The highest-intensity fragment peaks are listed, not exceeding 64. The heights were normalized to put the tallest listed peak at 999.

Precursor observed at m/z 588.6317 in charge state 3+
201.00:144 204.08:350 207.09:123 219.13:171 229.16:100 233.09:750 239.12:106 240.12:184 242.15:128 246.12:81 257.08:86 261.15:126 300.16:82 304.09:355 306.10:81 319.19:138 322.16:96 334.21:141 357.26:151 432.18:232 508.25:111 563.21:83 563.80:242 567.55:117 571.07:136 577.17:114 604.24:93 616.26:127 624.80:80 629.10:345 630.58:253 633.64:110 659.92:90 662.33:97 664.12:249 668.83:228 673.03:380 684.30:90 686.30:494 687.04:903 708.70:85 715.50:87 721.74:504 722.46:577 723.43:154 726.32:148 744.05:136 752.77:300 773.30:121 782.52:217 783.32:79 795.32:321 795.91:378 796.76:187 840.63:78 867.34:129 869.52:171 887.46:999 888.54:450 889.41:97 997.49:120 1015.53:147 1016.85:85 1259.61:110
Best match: SSFADLQKPQTELDGK [99%]
PTMs: none; Calculated monoisotopic mass: 1762.8737 Da; Matched intensity: 35%; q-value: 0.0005; Precursor neutral mass: 1762.873 Da; Peptide ends: one end was not made by the enzyme
What each peak is:
204.08 → y2
304.09 → b3-H2O
319.19 → y3
322.16 → b3
432.18 → y4
508.25 → b5 or y9++
629.10 → y11++
662.33 → y6
686.30 → y12++
721.74 → y13++
773.30 → y7-NH3
795.91 → y14++
887.46 → y8
888.54 → y8 M+1
1015.53 → y9

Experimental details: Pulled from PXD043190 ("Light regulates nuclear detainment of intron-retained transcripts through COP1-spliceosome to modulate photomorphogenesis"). Organism(s): Arabidopsis thaliana. Sample conditions: genotype: DCS5 overexpression (YFP tag); treatment: immunoprecipitation bait DCS5 (YFP tag). The digest was prepared with trypsin. Instrument and fragmentation method: Orbitrap Fusion, HCD. Low-resolution MS/MS; allow 0.5 m/z on fragment masses.